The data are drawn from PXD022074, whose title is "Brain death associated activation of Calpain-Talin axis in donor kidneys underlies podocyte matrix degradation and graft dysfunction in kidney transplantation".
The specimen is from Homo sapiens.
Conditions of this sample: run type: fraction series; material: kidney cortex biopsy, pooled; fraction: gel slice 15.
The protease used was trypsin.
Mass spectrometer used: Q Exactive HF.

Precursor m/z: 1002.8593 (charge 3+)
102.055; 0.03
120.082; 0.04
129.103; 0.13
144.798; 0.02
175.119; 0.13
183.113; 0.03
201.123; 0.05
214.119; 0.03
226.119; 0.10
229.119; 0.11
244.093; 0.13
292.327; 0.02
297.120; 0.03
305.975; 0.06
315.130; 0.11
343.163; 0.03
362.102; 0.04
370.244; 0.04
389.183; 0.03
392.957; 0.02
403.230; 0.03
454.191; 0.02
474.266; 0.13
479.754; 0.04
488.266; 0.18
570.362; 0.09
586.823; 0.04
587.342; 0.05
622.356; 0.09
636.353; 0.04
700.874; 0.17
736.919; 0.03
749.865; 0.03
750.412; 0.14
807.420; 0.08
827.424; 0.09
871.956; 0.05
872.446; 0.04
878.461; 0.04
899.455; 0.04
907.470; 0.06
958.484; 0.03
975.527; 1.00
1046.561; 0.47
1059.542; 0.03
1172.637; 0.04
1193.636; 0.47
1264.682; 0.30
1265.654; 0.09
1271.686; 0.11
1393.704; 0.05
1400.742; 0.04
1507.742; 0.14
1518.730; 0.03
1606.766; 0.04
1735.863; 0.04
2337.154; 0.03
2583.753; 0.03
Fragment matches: 175.119 = y1; 403.230 = y3; 474.266 = y4; 587.342 = y5; 750.412 = y6; 878.461 = y7; 975.527 = y8; 488.266 = y8++; 1046.561 = y9; 1193.636 = y10; 1264.682 = y11; 1393.704 = y12; 1507.742 = y13; 1735.863 = y15; 370.244 = b4; 570.362 = b6; 1059.542 = b10; 1172.637 = b11; 586.823 = b11++; 1271.686 = b12; 636.353 = b12++; 1400.742 = b13; 700.874 = b13++; 807.420 = b15++; 871.956 = b16++; 907.470 = b17++; 958.484 = y8-NH3; 479.754 = y8-NH3++; 183.113 = b2-NH3; 201.123 = internal LS; 214.119 = internal VN; 226.119 = internal PQ; 229.119 = internal DL; 244.093 = internal NE; 297.120 = internal NEA-H2O; 315.130 = internal NEA; 343.163 = internal EVN; 362.102 = internal DMD; 389.183 = internal PQY; 102.055 = Imm-E; 120.082 = Imm-F
Potential peptides: {"KAGLSLKDMDLVEVNEAFAPQYLAVER": "99%"}
Modified residues: none
Theoretical neutral mass: 3005.5532 Da
Intensity explained: 85%
Bonds covered: 18 of 26
From protein: 3-ketoacyl-CoA thiolase, mitochondrial (ACAA2, P42765)
Organism: Homo sapiens
Precursor neutral mass: 3005.556 Da